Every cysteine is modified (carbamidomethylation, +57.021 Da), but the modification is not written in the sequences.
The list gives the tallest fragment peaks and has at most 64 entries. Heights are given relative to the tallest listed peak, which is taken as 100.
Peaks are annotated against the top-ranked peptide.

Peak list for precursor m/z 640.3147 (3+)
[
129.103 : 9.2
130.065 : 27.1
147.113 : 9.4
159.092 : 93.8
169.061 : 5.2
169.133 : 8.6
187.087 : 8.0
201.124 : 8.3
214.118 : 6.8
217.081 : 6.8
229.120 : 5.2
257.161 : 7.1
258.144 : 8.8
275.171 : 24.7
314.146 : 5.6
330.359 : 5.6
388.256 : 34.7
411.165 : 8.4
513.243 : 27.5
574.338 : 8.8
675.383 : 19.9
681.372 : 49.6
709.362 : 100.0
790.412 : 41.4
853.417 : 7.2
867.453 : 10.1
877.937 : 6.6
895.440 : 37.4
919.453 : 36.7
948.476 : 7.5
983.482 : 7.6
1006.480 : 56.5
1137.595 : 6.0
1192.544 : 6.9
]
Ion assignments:
147.113: y1 +K
275.171: y2 +Q
388.256: y3 +L
574.338: y4 +W
675.383: y5 +T
790.412: y6 +D
919.453: y7 +E
1006.480: y8 +S
1192.544: y9 +W
895.440: y15++
129.103: y1-H2O
257.161: y2-H2O
258.144: y2-NH3
169.061: b2-H2O
513.243: b5-H2O
709.362: b7-H2O
217.081: internal SE
159.092: imm W
Suggested sequence: EGSTRPVWSEDTWLQK
Confidence: 0.99
Elemental formula: C85H127N23O28 | Theoretical neutral mass: 1917.9221 Da | Precursor error: +0.1 ppm | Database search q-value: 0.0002 | From protein: Peptidyl-prolyl cis-trans isomerase E (LOC113492916, A0A7E5VDX0) | Residues: 92-107 | Species: Trichoplusia ni | Neutral mass: 1917.922 Da

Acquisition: Species in the dataset: Spodoptera frugiperda and Trichoplusia ni. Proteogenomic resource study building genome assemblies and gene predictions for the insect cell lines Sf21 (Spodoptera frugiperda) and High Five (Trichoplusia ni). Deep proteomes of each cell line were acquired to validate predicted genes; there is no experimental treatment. Recorded for this sample: strain: High Five; material: cells; extract: tryptic peptides, high pH reversed-phase prefractionated; method: MaxQuant Andromeda peak list, HCD FTMS. The digesting enzyme was trypsin. Fragments with a clear isotope pattern were recalculated as singly charged ions.